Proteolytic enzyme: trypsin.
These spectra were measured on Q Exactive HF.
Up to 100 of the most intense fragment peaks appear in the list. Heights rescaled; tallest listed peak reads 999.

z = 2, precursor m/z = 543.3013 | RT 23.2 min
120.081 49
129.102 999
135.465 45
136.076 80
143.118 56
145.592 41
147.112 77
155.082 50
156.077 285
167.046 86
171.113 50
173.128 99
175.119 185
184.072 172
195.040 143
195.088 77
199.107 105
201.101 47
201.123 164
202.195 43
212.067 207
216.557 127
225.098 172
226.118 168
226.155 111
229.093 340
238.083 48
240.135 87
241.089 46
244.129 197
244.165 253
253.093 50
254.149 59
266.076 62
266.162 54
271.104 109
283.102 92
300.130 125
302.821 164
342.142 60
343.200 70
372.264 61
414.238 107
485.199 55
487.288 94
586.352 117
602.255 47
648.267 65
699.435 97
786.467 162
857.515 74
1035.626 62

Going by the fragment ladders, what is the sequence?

The precursor appears at m/z 543.3013 with charge 2+; its neutral mass is 1084.588 Da.

With water plus a proton (19.018) as the starting point, the y ladder from the C-terminus reads:
y1 147.112: +128.094 = K
y2 244.165: +97.053 = P
y3 372.264: +128.099 = K
y4 487.288: +115.024 = D
y5 586.352: +99.064 = V
y6 699.435: +113.083 = L/I
y7 786.467: +87.032 = S
y8 857.515: +71.048 = A
Final y -> MH+: 228.08 = perhaps M + P, or N + N (order unknown)

b fragments, read from the N-terminus, starting with one proton (1.007):
b2 229.093: +228.086 = perhaps M + P, or N + N (order unknown)
b3 300.130: +71.037 = A

What the steps support is (228.086 Da)ASLVDKPK; they leave the rest open. Mass does not tell L from I, so L stands for either.

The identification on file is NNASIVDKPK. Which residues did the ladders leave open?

228.086 = NN (calculated 228.086)
The whole peptide comes to 1084.588 Da, against 1084.588 measured.

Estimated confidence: firm, 99%
Peak assignments:
  129.10 y(1)-H2O+
  147.11 y(1)+
  201.10 a(2)+
  212.07 b(2)-NH3+
  226.16 y(2)-H2O+
  229.09 b(2)+
  244.17 y(2)+
  283.10 b(3)-NH3+
  300.13 b(3)+
  343.20 int(VDK)
  372.26 y(3)+
  487.29 y(4)+
  586.35 y(5)+
  699.44 y(6)+
  786.47 y(7)+
  857.52 y(8)+